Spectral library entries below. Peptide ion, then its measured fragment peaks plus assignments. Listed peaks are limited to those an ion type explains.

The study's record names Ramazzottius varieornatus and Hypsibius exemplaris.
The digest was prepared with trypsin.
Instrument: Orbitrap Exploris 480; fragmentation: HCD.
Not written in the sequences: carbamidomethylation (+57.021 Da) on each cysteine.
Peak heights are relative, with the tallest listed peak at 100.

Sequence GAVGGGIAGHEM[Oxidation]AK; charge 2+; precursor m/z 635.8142
143.1181 8 int(AV-CO)
147.1127 9 y1
157.0968 4 int(VG)
171.1127 3 int(AV)
200.1391 3 a3
210.1229 3 b3-H2O
214.1193 5 int(VGG)
218.1505 9 y2
228.1343 22 b3
257.1609 19 a4
271.1407 6 int(VGGG)
285.1560 19 b4
299.1702 2 int(GGIA)
301.1859 3 y3-CH4SO
314.1827 8 a5
342.1803 5 b5
365.1848 9 y3
371.2047 10 a6
380.1764 8 y7 2+
381.1895 3 b6-H2O
399.1982 14 b6
430.2288 4 y4-CH4SO
436.7193 4 y8 2+
461.7396 4 y10-CH4SO 2+
465.2270 10 y9 2+
476.2172 3 y4-H2O
484.2914 13 a7
490.2519 20 y11-CH4SO 2+
493.7404 23 y10 2+
494.2293 15 y4
512.2833 7 b7
513.2495 3 y11-H2O 2+
522.2509 70 y11 2+
539.7857 15 y12-CH4SO 2+
555.3250 3 a8
562.7776 3 y12-H2O 2+
565.3046 3 b8-H2O
567.2871 4 y5-CH4SO
571.7850 44 y12 2+
583.3249 2 b8
603.8152 18 p-CH4SO 2+
607.2982 5 y13 2+
624.3102 16 y6-CH4SO
626.8100 8 p-H2O 2+
631.2859 15 y5
688.3074 44 y6
695.3469 32 y7-CH4SO
741.3334 6 y7-H2O
749.4052 3 a10
759.3455 81 y7
777.3953 3 b10
808.4331 7 y8-CH4SO
865.4510 11 y9-CH4SO
872.4282 15 y8
906.4476 4 b11
922.4728 18 y10-CH4SO
929.4492 20 y9
968.4561 3 y10-H2O
979.4954 51 y11-CH4SO
986.4705 30 y10
1025.4825 8 y11-H2O
1043.4941 100 y11
1053.4741 3 b12
1124.5151 3 b13
1142.5687 6 y12
Conf.: 99%

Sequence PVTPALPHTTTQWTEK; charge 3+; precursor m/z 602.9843
159.0912 6 immonium W
169.0971 24 int(PA)
169.1335 100 a2
171.1125 4 int(TP-CO)
173.1281 2 int(VT-CO)
197.1285 50 b2
199.1081 8 int(TP)
201.1235 7 int(VT)
207.1238 4 int(PH-CO)
235.1195 16 int(PH)
252.1341 4 int(TPA-H2O)
258.1444 6 y2-H2O
270.1453 24 int(TPA)
276.1556 6 y2
280.1660 4 b3-H2O
282.1810 13 int(PAL)
298.1764 24 b3
336.1642 2 int(PHT)
369.2139 2 int(VTPA)
377.2018 9 y3
379.2337 1 int(PALP)
383.2288 10 int(TPAL)
407.2366 2 b8 2+
466.2665 2 b5
503.9294 5 y13 3+
557.2701 4 y9-H2O 2+
561.3450 2 b6-H2O
563.2826 5 y4
566.2764 10 y9 2+
579.3508 5 b6
596.9825 2 p-H2O 3+
597.3115 3 p-NH3 3+
605.7972 14 y10-H2O 2+
614.8024 24 y10 2+
617.3425 1 int(PALPHT)
662.3337 2 y11-H2O 2+
666.3203 3 int(PHTTTQ)
671.3484 7 y11 2+
673.3303 1 y5-H2O
691.3472 3 y5
706.8635 4 y12 2+
746.3832 5 y13-H2O 2+
755.3893 27 y13 2+
792.3879 5 y6
796.9128 7 y14-H2O 2+
805.9130 23 y14 2+
846.4366 2 y15-H2O 2+
855.4450 4 y15 2+
875.4250 1 y7-H2O
893.4341 10 y7
976.4766 5 y8-H2O
994.4819 25 y8
1131.5481 8 y9
1210.5818 11 y10-H2O
1228.5955 61 y10
1341.6802 2 y11
1412.7096 2 y12
1509.7712 2 y13
1510.7821 2 y13 isotope
Conf.: 99%

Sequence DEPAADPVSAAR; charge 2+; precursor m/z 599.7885
141.1026 36 int(PA-CO)
169.0970 52 int(PA)
175.1189 9 y1
217.0823 29 a2
240.1336 26 int(PAA)
245.0757 16 b2
300.6803 5 y6 2+
314.1354 5 a3
355.1609 73 int(PAAD)
404.2262 7 y4
477.7542 100 y10 2+
715.3719 40 y7
786.4113 75 y8
857.4506 53 y9
954.5045 45 y10
Conf.: 99%